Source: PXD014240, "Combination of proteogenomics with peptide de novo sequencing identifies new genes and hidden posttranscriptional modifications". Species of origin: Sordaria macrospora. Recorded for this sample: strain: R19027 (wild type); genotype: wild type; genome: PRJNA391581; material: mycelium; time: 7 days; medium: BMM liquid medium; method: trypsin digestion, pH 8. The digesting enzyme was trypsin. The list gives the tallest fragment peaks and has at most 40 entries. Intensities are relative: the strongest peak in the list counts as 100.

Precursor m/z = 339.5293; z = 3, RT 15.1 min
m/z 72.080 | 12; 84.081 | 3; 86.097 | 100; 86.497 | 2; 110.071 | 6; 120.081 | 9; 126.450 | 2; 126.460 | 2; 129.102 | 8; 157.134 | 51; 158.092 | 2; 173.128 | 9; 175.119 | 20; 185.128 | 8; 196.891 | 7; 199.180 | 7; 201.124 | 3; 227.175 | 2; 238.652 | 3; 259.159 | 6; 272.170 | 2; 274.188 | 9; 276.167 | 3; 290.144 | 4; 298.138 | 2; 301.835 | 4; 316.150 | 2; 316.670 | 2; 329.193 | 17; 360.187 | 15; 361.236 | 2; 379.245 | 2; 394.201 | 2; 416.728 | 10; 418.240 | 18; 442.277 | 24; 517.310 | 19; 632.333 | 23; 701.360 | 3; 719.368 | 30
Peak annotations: 175.12 (y1+ +R); 290.14 (y2+ +D); 418.24 (y3+ +K); 517.31 (y4+ +V); 259.16 (y4++); 632.33 (y5+ +D); 316.67 (y5++); 719.37 (y6+ +S); 360.19 (y6++); 416.73 (y7++ +L); 185.13 (b2+ +AL); 158.09 (y1-NH3+); 701.36 (y6-H2O+); 157.13 (a2+); 173.13 (internal LS-CO); 199.18 (internal LL-CO); 201.12 (internal LS); 227.18 (internal LL); 298.14 (internal LSD-H2O); 316.15 (internal LSD); 72.08 (V immonium); 84.08 (K-NH3 immonium); 86.10 (L/I immonium)
Proposed sequence: ALLSDVKDR
Estimated confidence: 0.99
Chemical formula: C43H77N13O15; Theoretical neutral mass: 1015.5662 Da; Intensity explained: 77%; Cleavages seen: 7 of 8; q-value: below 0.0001; From protein: Cullin family profile domain-containing protein (SMACR_06684, A0A8S8ZKM8); Neutral mass: 1015.566 Da; Residues whose order the peaks leave open: A1-L2